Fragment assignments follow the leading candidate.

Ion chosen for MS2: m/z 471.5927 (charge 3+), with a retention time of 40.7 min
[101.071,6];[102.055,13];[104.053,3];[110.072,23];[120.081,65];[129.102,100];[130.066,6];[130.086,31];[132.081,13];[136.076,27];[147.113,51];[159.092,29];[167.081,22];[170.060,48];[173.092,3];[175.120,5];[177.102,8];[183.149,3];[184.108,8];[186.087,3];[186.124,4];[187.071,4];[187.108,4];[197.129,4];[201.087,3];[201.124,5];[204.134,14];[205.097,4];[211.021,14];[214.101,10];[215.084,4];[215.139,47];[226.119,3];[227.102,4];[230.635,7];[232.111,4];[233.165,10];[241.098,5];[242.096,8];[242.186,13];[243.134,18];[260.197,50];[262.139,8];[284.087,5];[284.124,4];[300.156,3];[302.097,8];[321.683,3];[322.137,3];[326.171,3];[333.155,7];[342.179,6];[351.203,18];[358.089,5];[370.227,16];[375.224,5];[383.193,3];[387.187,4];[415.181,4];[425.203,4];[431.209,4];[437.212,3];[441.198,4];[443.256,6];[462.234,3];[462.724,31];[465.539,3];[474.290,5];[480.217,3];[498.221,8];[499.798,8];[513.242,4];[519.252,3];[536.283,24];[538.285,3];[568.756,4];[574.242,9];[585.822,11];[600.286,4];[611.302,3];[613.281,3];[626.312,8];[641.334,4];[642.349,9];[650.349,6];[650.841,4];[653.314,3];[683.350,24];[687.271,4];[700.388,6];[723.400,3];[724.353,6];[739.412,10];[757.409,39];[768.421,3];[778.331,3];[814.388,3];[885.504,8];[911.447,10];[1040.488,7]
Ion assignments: y1 +K = 147.113, y2 +I = 260.197, y3 +D = 375.224, y4 +V = 474.290, y6 +PE = 700.388, y7 +G = 757.409, y8 +K = 885.504, y8++ = 443.256, y9++ +L = 499.798, y11++ +GD = 585.822, y12++ +E = 650.349, b2 +LE = 243.134, b3 +G = 300.156, b4 +D = 415.181, y1-H2O = 129.102, y1-NH3 = 130.086, y2-H2O = 242.186, y12-H2O++ = 641.334, a2 = 215.139, a4 = 387.187, internal EGD-H2O = 284.087, internal GPE = 284.124, internal EGD = 302.097, internal PEV = 326.171, internal GPEV = 383.193, internal PEVD = 441.198, imm. E = 102.055
Match: LEGDLKGPEVDIK (0.99)
Precursor error: +0.3 ppm
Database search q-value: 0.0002
Protein's organism: Homo sapiens
Neutral mass: 1411.756 Da
Order not fixed by the main ion series: P8-E9
Likely co-fragmented peptide: WAEYHADIYDK, 3+, precursor 470.88. Ions: y2 = 262.139, y3 = 425.203, y4 = 538.285, y5 = 653.314, y6 = 724.353

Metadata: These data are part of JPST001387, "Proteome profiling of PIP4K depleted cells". Sample species: Homo sapiens. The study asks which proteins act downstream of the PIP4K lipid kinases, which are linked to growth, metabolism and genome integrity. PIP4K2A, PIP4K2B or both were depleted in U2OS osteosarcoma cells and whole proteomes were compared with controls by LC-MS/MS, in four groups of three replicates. The protease here was trypsin. For these measurements the instrument was Q Exactive.